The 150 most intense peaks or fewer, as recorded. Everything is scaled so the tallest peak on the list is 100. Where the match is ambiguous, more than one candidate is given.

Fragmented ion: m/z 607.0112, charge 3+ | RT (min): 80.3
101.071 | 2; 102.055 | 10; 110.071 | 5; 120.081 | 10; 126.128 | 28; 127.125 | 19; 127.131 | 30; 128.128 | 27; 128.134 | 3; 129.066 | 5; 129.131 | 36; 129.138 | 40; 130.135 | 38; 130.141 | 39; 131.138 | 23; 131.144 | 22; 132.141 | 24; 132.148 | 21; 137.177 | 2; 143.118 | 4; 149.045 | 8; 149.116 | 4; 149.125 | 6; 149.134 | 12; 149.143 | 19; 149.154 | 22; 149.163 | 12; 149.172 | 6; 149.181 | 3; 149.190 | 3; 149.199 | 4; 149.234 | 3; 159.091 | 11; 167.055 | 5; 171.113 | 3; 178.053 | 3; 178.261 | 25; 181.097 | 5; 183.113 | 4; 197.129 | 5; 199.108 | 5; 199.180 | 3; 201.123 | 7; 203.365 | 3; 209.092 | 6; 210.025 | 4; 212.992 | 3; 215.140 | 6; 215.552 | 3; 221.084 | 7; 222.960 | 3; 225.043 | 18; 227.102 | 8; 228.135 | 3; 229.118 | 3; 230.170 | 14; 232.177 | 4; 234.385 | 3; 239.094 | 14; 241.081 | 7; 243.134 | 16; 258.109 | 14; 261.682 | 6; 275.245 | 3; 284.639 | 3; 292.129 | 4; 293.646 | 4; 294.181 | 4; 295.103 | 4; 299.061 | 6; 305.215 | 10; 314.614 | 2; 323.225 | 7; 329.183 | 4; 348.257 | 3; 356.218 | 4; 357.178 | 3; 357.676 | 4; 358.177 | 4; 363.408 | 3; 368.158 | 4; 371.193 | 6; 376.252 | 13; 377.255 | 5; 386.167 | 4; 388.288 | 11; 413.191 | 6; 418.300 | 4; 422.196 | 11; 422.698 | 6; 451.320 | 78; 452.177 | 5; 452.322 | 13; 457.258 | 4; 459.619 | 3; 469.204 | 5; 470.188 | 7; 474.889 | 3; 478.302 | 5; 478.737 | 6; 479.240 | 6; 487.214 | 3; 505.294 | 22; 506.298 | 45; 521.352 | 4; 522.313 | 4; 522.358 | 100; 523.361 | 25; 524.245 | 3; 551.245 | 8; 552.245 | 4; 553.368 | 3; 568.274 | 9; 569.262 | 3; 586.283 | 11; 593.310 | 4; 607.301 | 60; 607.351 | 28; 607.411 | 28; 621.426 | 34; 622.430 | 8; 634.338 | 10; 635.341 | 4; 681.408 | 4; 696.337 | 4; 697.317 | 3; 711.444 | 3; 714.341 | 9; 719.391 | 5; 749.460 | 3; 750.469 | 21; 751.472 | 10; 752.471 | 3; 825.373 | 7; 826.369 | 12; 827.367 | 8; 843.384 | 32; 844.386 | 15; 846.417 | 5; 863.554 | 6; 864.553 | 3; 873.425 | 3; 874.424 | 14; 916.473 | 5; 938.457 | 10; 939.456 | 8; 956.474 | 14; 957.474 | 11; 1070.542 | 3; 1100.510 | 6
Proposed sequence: QGAETVQELLEVAK[TMTpro], 0.99
Mods: a TMTpro tag on K14
Molecular formula: C73[13C]7H136N18[15N]2O27
Calculated monoisotopic mass: 1818.0059 Da
Intensity explained: 53%
Bond coverage: 10 of 13
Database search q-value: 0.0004
Precursor neutral mass: 1818.012 Da
Residues whose order the peaks leave open: Q1-E4
Peak assignments: 522.358 is y2, 451.320 is y1, 129.138 is tag reporter, 130.141 is tag reporter, 130.135 is tag reporter, 129.131 is tag reporter, 621.426 is y3, 843.384 is b8, 127.131 is tag reporter, 126.128 is tag reporter, 128.128 is tag reporter, 523.361 is y2 isotope, 132.141 is tag reporter, 131.138 is tag reporter, 131.144 is tag reporter, 750.469 is y4, 132.148 is tag reporter, 127.125 is tag reporter, 844.386 is b8 isotope, 258.109 is internal-GAE, 956.474 is b9, 452.322 is y1 isotope, 586.283 is b6, 957.474 is b9 isotope, 102.055 is imm(E), 305.215 is whole tag, 938.457 is b9-H2O, 751.472 is y4 isotope, 568.274 is b6-H2O, 714.341 is b7, 939.456 is b9-H2O isotope, 622.430 is y3 isotope, 825.373 is b8-H2O, 470.188 is b5-NH3, 261.682 is y2++, 371.193 is internal-QEL, 863.554 is y5, 469.204 is b5-H2O, 356.218 is internal-ELL, 386.167 is b4, 696.337 is b7-H2O, 368.158 is b4-H2O, 329.183 is internal-TVQ, 697.317 is b7-NH3, 864.553 is y5 isotope, 128.134 is tag reporter, 487.214 is b5, 752.471 is y4 2nd isotope, 357.178 is internal-VQE, 569.262 is b6-NH3, 101.071 is a1

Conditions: The sample was taken from Mus musculus. Protease: trypsin. Spectra were acquired by HCD fragmentation; the instrument was Orbitrap Fusion Lumos.